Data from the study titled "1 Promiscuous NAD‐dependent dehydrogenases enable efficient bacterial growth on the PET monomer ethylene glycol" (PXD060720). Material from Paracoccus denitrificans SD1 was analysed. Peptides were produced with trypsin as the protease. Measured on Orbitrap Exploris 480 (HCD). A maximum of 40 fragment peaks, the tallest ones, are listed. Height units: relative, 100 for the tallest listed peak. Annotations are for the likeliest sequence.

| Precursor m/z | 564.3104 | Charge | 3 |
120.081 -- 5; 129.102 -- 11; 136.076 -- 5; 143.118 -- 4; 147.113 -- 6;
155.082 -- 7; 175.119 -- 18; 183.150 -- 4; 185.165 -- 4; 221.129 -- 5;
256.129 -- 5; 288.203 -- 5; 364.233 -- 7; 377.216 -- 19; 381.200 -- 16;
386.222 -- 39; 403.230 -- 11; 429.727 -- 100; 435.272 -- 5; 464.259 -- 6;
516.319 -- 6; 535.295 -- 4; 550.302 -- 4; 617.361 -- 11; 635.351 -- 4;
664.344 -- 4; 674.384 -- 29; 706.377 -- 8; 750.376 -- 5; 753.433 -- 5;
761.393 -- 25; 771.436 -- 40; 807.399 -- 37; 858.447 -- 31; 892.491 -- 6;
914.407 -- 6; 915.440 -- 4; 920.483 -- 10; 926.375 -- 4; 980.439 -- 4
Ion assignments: y1 +R 175.119, y3 +ID 403.230, y4 +I 516.319, y5 +T 617.361, y6 +G 674.384, y7 +P 771.436, y7++ 386.222, y13++ 664.344, b3 +LIH 364.233, b4 +A 435.272, b6 +EA 635.351, b7 +D 750.376, b8 +G 807.399, b9 +L 920.483, y7-H2O++ 377.216, a9 892.491, internal-PG 155.082, internal-PGT 256.129
Candidates:
  LIHAEADGLPGTIIDR | 99%
Calculated monoisotopic mass: 1689.9050 Da | Matched intensity: 50% | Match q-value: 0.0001 | Source protein: SAM-dependent methyltransferase (Pden_1954, A1B3F2) | Location: 107-122 | Species: Paracoccus denitrificans | Order not fixed by the main ion series: L1-H3, E5-A6, I14-D15